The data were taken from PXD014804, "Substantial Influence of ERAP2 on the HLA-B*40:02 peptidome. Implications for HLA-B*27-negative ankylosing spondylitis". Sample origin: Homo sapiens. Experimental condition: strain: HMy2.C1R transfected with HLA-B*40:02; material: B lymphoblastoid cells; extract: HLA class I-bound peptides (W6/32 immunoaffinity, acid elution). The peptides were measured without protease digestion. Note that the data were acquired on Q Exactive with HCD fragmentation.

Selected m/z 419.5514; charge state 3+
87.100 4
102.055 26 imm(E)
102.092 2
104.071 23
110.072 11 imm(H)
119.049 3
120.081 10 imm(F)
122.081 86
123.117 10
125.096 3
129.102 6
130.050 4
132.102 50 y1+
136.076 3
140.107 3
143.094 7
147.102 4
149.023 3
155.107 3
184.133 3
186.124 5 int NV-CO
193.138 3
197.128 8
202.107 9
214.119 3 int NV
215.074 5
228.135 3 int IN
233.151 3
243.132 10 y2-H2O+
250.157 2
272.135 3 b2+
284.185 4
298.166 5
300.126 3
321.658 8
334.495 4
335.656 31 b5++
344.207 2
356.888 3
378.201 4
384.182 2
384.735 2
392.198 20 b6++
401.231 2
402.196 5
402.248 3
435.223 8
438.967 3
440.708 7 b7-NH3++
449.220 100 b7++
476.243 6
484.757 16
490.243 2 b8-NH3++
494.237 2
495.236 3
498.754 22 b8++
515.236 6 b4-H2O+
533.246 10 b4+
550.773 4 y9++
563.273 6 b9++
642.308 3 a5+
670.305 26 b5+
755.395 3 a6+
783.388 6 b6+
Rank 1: RDFNHINVEL (very strong, 99%)
PTMs: none
Chemical formula: C55H85N17O17
Monoisotopic mass: 1255.6309 Da
Precursor error: +1.1 ppm
Share of listed intensity explained: 56%
Backbone bonds with an ion: 8 of 9
Order not shown by the fragments: F3-N4